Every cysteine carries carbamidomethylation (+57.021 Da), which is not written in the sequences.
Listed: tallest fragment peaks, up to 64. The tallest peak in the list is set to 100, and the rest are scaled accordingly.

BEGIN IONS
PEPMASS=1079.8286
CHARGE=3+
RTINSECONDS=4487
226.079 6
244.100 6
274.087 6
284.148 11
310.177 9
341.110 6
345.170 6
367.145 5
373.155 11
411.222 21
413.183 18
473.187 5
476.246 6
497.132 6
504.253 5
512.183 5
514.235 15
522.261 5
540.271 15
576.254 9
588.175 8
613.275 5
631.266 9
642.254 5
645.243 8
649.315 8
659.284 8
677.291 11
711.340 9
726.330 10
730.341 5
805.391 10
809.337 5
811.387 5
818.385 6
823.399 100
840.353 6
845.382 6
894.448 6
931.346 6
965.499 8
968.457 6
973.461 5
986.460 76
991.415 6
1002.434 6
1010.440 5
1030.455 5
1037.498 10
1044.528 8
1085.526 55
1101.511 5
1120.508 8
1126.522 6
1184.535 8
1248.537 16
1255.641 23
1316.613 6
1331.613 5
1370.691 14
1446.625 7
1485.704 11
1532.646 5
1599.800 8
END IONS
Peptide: GM(+15.99)SVM(+15.99)QQHVAFFDQNDDGIVYPWETYK, fairly confident, 90%
Mass error: +13.0 ppm; Matched intensity: 55%; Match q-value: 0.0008; Protein match: Probable peroxygenase 3 (PXG3, O22788); Residues: 58-84; Residues the ladder does not order: G1-V9, A10-F11, F12-N15, G18-I19, P22-W23, Y26-K27
Fragment ions: 274.087 is b(3)-18 | 310.177 is y(2) | 373.155 is b(4)-18 | 411.222 is y(3) | 413.183 is internal PWE | 522.261 is y(4)-18 | 540.271 is y(4) | 677.291 is internal PWETY | 805.391 is y(6)-18 | 823.399 is y(6) | 968.457 is y(7)-18 | 986.460 is y(7) | 1030.455 is b(9) | 1085.526 is y(8) | 1248.537 is b(11) | 1255.641 is y(10) | 1485.704 is y(12)

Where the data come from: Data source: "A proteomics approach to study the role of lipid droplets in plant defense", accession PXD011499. The sample is from Arabidopsis thaliana. Experimental condition: material: leaf lipid droplets. Protease for the digest: trypsin. MS used: TripleTOF 5600.